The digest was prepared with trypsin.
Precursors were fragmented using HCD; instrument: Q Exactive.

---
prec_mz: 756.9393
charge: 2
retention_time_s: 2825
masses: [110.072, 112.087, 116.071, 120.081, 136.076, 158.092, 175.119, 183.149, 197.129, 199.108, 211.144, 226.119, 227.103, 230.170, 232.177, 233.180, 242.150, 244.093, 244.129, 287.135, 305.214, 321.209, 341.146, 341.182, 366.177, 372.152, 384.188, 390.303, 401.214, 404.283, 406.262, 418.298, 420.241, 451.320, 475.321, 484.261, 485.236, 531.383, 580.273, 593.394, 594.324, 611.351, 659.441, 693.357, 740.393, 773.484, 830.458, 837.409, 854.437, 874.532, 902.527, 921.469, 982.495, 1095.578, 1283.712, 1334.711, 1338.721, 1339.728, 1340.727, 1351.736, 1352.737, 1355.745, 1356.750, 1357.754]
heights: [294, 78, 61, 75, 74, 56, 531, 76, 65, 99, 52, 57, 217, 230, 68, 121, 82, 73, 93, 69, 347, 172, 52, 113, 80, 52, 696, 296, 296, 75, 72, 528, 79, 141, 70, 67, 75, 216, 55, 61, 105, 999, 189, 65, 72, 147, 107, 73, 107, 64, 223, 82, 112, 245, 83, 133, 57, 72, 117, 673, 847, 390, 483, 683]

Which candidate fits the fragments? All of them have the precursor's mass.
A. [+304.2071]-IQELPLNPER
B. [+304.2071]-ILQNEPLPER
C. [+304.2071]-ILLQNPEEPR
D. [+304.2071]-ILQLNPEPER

B

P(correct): 99%
Assigned peaks: y1 (175.12) | y3 (401.21) | y5 (611.35) | y6 (740.39) | y7 (854.44) | y8 (982.50) | y9 (1095.58) | b1 (418.30) | b2 (531.38) | b3 (659.44) | b4 (773.48) | b5 (902.53) | y1-NH3 (158.09) | y2-NH3 (287.14) | y3-NH3 (384.19) | y5-NH3 (594.32) | y7-NH3 (837.41) | a1 (390.30) | a5 (874.53) | internal-PL-CO (183.15) | internal-EP-CO (199.11) | internal-PL (211.14) | internal-EP (227.10) | internal-LQ (242.15) | internal-NE (244.09) | internal-NEP (341.15) | internal-QNE (372.15) | internal-LQNE (485.24) | immonium R-NH3 (112.09) | cleaved tag (305.21)